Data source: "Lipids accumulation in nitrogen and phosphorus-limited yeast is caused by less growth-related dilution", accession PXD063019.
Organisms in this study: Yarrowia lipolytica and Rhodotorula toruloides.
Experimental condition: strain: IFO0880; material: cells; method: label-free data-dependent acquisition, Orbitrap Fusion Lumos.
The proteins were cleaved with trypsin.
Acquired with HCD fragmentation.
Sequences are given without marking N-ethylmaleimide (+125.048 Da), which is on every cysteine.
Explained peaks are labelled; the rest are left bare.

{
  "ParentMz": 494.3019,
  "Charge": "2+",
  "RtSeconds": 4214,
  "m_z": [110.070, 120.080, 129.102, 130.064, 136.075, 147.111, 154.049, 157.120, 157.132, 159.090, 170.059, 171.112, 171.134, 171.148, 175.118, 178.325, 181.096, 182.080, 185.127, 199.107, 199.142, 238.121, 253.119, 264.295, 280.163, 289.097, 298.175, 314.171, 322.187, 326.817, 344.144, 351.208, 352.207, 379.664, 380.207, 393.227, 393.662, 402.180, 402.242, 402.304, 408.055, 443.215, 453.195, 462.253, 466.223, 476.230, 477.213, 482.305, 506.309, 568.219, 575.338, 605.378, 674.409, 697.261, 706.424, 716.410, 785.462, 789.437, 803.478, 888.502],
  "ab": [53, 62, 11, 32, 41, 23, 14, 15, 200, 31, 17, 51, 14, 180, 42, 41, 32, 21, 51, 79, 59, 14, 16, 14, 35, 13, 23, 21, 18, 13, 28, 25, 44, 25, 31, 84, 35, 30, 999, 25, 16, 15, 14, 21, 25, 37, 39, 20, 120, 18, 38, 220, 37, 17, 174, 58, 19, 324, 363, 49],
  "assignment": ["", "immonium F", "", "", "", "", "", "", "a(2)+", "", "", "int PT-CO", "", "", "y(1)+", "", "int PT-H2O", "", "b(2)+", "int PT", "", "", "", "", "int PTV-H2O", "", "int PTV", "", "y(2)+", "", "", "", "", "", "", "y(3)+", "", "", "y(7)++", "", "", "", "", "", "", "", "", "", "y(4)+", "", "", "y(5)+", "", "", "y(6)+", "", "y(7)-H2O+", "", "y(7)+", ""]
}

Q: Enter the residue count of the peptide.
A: Peptide length = 9 residues.

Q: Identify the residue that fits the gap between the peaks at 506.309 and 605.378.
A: The interval measures 99.069 and matches valine (V), residue mass 99.068.

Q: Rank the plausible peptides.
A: ALPTVLAFR
Match probability: 0.99

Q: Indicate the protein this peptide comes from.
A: Thioredoxin (Rt10032_c07g3221, A0A511KIE5, Rhodotorula toruloides), residues 95 to 103 (other genes whose proteins hold it: 2).